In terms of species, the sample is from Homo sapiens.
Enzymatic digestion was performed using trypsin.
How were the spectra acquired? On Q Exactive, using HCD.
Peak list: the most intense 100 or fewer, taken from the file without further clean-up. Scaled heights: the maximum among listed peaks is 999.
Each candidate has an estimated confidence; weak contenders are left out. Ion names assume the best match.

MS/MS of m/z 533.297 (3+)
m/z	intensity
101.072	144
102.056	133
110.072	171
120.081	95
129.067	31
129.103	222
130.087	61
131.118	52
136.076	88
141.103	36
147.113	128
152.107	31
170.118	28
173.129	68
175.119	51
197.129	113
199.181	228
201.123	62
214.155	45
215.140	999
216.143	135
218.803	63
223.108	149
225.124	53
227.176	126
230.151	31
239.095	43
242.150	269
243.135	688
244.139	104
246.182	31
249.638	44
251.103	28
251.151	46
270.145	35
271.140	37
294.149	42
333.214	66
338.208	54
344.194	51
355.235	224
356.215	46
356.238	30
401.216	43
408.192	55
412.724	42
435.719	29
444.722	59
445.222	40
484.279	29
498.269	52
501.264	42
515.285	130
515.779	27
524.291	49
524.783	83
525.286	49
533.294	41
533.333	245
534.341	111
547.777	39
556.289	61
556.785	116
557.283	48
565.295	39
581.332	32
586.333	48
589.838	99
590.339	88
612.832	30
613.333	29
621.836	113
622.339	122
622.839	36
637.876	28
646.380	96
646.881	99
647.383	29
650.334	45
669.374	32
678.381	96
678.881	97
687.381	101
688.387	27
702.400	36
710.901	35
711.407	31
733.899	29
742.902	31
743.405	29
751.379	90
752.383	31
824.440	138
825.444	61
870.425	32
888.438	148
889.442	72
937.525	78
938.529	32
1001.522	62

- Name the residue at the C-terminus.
  Lysine (K).

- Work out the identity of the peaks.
  147.113 [y1], 294.149 [y2], 408.192 [y3], 650.334 [y4], 751.379 [y5], 888.438 [y6], 444.722 [y6++], 1001.522 [y7], 501.264 [y7++], 565.295 [y8++], 621.836 [y9++], 678.381 [y10++], 742.902 [y11++], 243.135 [b2], 356.215 [b3], 129.103 [y1-H2O], 130.087 [y1-NH3], 230.151 [y2-CH4SO], 344.194 [y3-CH4SO], 586.333 [y4-CH4SO], 687.381 [y5-CH4SO], 824.440 [y6-CH4SO], 870.425 [y6-H2O], 412.724 [y6-CH4SO++], 435.719 [y6-H2O++], 937.525 [y7-CH4SO], 556.289 [y8-H2O++], 556.785 [y8-NH3++], 589.838 [y9-CH4SO++], 612.832 [y9-H2O++], 646.380 [y10-CH4SO++], 669.374 [y10-H2O++], 710.901 [y11-CH4SO++], 733.899 [y11-H2O++], 225.124 [b2-H2O], 338.208 [b3-H2O], 215.140 [a2], 533.294 [parent+++], 199.181 [IL-CO internal], 214.155 [LQ-CO internal], 227.176 [IL internal], 242.150 [LQ internal], 251.151 [IH internal], 355.235 [ILQ internal], 484.279 [EILQ internal], 101.072 [imm. Q], 102.056 [imm. E], 110.072 [imm. H], 216.143 [a2 isotope], 244.139 [b2 isotope], 356.238 [ILQ internal isotope], 445.222 [y6++ isotope], 557.283 [y8-NH3++ isotope], 590.339 [y9-CH4SO++ isotope], 613.333 [y9-H2O++ isotope], 622.339 [y9++ isotope], 622.839 [y9++ 2nd isotope], 646.881 [y10-CH4SO++ isotope], 647.383 [y10-CH4SO++ 2nd isotope], 678.881 [y10++ isotope], 688.387 [y5-CH4SO isotope], 711.407 [y11-CH4SO++ isotope], 743.405 [y11++ isotope], 752.383 [y5 isotope], 825.444 [y6-CH4SO isotope], 889.442 [y6 isotope], 938.529 [y7-CH4SO isotope]

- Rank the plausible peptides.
  LEILQIHTK(+114.04)NM(+15.99)K
Match probability: 99%
Other contenders: -

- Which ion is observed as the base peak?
  m/z 215.140 corresponds to a2, i.e. the first 2 residues (LE), charge 1+, minus CO.

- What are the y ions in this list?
  y1, y2, y3, y4, y5, y6, y7, y8, y9, y10 and y11.

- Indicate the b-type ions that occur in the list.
  b2 and b3.